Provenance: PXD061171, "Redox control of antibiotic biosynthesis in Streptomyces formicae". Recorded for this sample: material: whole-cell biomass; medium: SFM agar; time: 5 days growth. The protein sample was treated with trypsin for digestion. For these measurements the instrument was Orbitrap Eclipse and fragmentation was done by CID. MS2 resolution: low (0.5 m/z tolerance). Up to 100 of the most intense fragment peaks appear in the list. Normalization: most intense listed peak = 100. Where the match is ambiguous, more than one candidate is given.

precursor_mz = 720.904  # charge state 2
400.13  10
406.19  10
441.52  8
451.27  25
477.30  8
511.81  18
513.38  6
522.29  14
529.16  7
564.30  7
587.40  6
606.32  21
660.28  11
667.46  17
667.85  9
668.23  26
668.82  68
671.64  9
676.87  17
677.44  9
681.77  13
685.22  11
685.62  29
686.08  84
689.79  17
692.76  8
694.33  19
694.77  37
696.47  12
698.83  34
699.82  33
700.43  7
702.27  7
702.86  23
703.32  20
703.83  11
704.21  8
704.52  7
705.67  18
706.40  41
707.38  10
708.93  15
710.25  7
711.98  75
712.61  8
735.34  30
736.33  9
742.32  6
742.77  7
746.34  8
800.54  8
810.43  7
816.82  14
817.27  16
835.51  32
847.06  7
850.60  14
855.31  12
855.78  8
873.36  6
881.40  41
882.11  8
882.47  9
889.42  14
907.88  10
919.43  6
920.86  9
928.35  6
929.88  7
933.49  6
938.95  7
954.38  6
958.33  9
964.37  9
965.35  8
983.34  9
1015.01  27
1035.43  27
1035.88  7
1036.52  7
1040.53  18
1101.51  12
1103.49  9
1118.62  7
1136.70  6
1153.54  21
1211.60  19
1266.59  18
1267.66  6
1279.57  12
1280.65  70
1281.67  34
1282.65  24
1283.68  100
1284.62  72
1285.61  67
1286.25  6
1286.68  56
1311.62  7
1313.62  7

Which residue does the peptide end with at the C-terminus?
Arginine (R).

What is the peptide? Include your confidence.
(tmtpro)-TAEEFTGLLR 99%

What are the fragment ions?
b1 406.19 | b2 477.30 | b3 606.32 | y6 706.40 | parent-H2O 2+ 711.98 | b4 735.34 | b4 isotope 736.33 | y7 835.51 | y8 964.37 | y9 1035.43 | b7 1040.53 | b8 1153.54 | b9 1266.59 | b9 isotope 1267.66

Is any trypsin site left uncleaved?
None.

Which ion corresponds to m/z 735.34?
m/z 735.34 is labelled b4, which refers to the first 4 residues (TAEE), charge 1+.

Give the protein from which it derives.
Putative LysR-family transcriptional regulator (KY5_6980c, A0A291QKA0), residues 81 to 90.

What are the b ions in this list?
b1, b2, b3, b4, b7, b8 and b9.